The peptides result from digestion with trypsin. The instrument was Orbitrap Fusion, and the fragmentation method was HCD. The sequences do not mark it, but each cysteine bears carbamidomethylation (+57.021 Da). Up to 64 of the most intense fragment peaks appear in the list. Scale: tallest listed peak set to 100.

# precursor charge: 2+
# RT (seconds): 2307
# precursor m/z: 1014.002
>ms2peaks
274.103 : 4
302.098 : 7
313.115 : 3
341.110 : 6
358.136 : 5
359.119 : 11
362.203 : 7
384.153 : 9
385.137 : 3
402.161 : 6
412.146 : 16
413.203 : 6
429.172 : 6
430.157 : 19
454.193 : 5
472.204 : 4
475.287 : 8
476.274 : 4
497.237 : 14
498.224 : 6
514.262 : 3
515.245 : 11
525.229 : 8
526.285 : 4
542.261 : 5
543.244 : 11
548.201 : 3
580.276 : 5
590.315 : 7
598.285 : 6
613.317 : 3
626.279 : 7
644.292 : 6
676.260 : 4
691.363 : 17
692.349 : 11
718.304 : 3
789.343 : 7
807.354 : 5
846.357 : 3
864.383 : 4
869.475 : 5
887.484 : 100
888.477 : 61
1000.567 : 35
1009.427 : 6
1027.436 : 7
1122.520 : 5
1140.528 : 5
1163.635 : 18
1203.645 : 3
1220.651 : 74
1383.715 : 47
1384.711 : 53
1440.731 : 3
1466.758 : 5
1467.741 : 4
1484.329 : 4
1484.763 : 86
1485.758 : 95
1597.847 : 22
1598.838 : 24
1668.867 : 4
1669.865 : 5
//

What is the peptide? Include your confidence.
{"AGN(+0.98)N(+0.98)AITYGYLPVTDLSQK": 0.90}

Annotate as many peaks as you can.
302.098 internal N(+0.98)N(+0.98)A; 341.110 b4-H2O; 359.119 b4; 362.203 y3; 384.153 internal YGY; 402.161 a5; 412.146 b5-H2O; 413.203 internal PVTD; 430.157 b5; 475.287 y4; 497.237 internal YGYL; 515.245 a6; 525.229 b6-H2O; 526.285 internal PVTDL; 543.244 b6; 590.315 y5; 613.317 internal PVTDLS; 626.279 b7-H2O; 644.292 b7; 691.363 y6; 789.343 b8-H2O; 807.354 b8; 846.357 b9-H2O; 869.475 y8-H2O; 887.484 y8; 1000.567 y9; 1009.427 b10-H2O; 1027.436 b10; 1122.520 b11-H2O; 1140.528 b11; 1163.635 y10; 1220.651 y11; 1383.715 y12; 1384.711 y12 M+1; 1466.758 y13-H2O; 1467.741 y13-NH3; 1484.763 y13; 1485.758 y13 M+1; 1597.847 y14; 1598.838 y14 M+1

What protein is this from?
Periplasmic oligopeptide-binding protein (oppA, A0A0D8FXN5), residues 314 to 332.

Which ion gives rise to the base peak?
m/z 887.484, ion y8, the last 8 residues (PVTDLSQK), charge 1+.